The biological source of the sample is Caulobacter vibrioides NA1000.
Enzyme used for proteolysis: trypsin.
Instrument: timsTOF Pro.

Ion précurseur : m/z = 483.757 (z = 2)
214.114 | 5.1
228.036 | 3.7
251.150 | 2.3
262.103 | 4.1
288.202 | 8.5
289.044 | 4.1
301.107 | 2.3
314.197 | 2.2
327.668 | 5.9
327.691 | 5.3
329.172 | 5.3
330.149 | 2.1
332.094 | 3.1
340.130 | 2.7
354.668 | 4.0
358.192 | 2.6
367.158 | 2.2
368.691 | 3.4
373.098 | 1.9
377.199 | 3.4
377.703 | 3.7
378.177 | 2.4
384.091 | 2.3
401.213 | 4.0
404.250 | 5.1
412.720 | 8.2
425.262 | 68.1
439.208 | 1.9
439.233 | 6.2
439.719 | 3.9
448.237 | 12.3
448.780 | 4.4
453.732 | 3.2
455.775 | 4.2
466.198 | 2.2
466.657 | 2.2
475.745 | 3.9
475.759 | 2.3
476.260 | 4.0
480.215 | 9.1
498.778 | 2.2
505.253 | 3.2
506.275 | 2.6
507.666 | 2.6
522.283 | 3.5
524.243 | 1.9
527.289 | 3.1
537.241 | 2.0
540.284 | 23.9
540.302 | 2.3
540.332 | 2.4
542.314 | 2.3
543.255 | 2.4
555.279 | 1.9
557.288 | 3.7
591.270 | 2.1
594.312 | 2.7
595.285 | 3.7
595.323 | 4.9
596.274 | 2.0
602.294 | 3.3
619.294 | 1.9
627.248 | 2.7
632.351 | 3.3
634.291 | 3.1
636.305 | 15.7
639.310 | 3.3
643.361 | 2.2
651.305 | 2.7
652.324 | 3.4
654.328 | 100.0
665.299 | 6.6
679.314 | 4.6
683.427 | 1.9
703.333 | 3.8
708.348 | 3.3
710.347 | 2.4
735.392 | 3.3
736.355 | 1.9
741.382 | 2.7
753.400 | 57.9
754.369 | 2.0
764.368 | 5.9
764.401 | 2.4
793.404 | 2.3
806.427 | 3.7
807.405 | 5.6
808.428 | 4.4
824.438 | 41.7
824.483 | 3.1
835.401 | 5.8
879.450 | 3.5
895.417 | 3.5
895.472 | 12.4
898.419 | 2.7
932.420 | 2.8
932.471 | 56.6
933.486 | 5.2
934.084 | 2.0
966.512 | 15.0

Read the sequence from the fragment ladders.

The precursor sits at m/z 483.757 with charge 2+, so the neutral mass is 965.499 Da.

The y series is read from the C-terminus and starts from water plus a proton (19.018):
y2 288.202: +269.184 = a gap consistent with L/I + R
y3 425.262: +137.060 = H
y4 540.284: +115.022 = D
y5 654.328: +114.044 = N
y6 753.400: +99.072 = V
y7 824.438: +71.038 = A
y8 895.472: +71.034 = A
Delta (MH+ - last y): 71.03 = A

These singly charged ions give only part of the sequence: AAAVNDH{269.184}.

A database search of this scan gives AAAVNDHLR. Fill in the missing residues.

269.184 Da is LR, whose residues add up to 269.185.
Total: 965.504 Da calculated, 965.499 Da from the precursor.

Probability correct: 99%
Fragment assignments: 251.150 [HL internal], 288.202 [y2], 327.668 [y5²⁺], 368.691 [y6-NH3²⁺], 377.199 [y6²⁺], 412.720 [y7²⁺], 425.262 [y3], 439.233 [y8-H2O²⁺], 439.719 [y8-NH3²⁺], 448.237 [y8²⁺], 480.215 [NDHL internal], 522.283 [y4-H2O], 524.243 [b6-H2O], 540.284 [y4], 654.328 [y5], 679.314 [b7], 735.392 [y6-H2O], 753.400 [y6], 806.427 [y7-H2O], 807.405 [y7-NH3], 824.438 [y7], 895.472 [y8], 966.512 [prec]